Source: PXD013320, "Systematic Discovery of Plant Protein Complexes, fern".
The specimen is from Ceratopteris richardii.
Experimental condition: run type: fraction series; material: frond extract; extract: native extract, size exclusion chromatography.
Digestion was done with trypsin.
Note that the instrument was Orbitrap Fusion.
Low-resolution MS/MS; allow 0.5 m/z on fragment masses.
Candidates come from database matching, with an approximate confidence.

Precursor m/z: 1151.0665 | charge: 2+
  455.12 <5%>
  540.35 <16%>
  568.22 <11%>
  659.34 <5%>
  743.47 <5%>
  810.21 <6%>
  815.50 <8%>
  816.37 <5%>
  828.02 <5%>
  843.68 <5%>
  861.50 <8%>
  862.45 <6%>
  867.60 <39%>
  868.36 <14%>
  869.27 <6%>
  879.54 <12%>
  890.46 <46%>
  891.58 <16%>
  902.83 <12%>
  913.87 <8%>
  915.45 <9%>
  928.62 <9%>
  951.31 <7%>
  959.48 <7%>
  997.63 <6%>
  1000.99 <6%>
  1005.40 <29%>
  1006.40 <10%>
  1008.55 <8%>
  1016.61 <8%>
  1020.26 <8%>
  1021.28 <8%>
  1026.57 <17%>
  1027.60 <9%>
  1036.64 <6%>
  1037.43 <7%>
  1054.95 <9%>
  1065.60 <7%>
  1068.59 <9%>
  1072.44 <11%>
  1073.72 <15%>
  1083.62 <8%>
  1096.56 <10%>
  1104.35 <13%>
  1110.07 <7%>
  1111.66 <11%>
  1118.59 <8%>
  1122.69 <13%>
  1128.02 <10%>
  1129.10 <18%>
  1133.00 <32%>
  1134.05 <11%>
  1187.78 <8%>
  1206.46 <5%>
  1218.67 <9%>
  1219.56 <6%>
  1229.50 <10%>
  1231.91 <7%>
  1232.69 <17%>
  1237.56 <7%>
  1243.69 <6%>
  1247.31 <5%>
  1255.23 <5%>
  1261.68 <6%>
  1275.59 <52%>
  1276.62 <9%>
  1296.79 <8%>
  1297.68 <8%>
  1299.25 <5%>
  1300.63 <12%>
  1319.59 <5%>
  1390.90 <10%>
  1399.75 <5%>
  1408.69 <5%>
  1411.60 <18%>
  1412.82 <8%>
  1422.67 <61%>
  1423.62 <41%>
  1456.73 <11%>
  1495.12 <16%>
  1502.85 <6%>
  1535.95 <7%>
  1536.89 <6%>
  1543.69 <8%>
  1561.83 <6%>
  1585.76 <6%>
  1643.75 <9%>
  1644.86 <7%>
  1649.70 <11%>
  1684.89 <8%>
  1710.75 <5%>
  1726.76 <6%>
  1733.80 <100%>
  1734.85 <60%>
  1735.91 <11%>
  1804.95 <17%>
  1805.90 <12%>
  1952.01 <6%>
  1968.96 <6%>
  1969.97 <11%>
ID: GYYIAPTIFGNVDPSMEIWK
Chance of being right: 0.99
Theoretical neutral mass: 2300.1187 Da | Error: -0.1 ppm | Matched intensity: 55% | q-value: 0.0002 | Source protein: Aldehyde dehydrogenase domain-containing protein (KP509_30G019200, A0A8T2R251) | Position in protein: 375-394 | Species: Ceratopteris richardii | Observed mass: 2300.118 Da
Fragment annotation: 540.35 a5 | 568.22 b5 | 861.50 b8-H2O | 867.60 y15 2+ | 879.54 b8 | 890.46 y7 | 891.58 y7 isotope | 959.48 y17 2+ | 1005.40 y8 | 1006.40 y8 isotope | 1008.55 b9-H2O | 1026.57 b9 | 1027.60 b9 isotope | 1065.60 b10-H2O | 1083.62 b10 | 1104.35 y9 | 1122.69 y19 2+ | 1218.67 y10 | 1219.56 y10 isotope | 1275.59 y11 | 1276.62 y11 isotope | 1296.79 b12 | 1297.68 b12 isotope | 1411.60 b13 | 1422.67 y12 | 1423.62 y12 isotope | 1726.76 b16 | 1733.80 y15 | 1734.85 y15 isotope | 1804.95 y16 | 1805.90 y16 isotope | 1952.01 b18-NH3 | 1968.96 b18